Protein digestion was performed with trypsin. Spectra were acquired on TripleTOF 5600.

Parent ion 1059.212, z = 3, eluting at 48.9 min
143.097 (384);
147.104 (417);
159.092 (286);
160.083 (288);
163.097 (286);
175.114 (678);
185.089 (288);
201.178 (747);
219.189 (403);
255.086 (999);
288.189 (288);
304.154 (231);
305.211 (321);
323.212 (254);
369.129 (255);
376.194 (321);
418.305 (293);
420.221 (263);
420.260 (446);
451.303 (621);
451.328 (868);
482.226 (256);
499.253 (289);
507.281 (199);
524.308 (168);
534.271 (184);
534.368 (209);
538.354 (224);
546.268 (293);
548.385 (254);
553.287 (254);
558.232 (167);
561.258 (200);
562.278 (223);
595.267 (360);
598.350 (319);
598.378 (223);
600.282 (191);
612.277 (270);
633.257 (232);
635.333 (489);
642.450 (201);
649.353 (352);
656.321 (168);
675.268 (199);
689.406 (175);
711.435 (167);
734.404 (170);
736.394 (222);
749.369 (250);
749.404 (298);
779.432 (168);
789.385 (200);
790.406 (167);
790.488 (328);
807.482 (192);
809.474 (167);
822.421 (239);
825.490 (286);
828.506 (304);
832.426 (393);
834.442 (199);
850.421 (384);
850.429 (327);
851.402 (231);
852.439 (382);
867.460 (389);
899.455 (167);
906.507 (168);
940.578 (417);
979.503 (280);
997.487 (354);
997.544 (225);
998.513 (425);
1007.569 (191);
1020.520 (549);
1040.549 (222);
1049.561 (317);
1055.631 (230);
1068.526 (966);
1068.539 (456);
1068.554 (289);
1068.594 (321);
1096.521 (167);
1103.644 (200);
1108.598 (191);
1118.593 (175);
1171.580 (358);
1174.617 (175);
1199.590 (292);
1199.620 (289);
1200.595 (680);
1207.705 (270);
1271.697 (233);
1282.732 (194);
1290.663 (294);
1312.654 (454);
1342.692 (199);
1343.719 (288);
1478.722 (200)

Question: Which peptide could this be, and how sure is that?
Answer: [+304.2054]-DSQNTFAMLTTFNEVDMTNLM[+15.9949]K[+304.2054] - 99%

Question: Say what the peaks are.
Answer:
ion	m/z
b7	1068.526
b3	635.333
b9	1312.654
b5-H2O	832.426
b5	850.421
a8	1171.580
b6	997.487
whole tag	305.211
y2	598.350
b8	1199.590
y4	825.490
b4	749.369
y11-H2O^2	822.421
y6-NH3	1040.549
b2	507.281
y7-CH4SO	1108.598
y3	711.435

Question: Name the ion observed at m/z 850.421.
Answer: Identity of m/z 850.421: b5 - the first 5 residues (DSQNT), charge 1+.

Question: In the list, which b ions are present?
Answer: b2, b3, b4, b5, b6, b7, b8 and b9.

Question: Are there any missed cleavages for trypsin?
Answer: None were missed.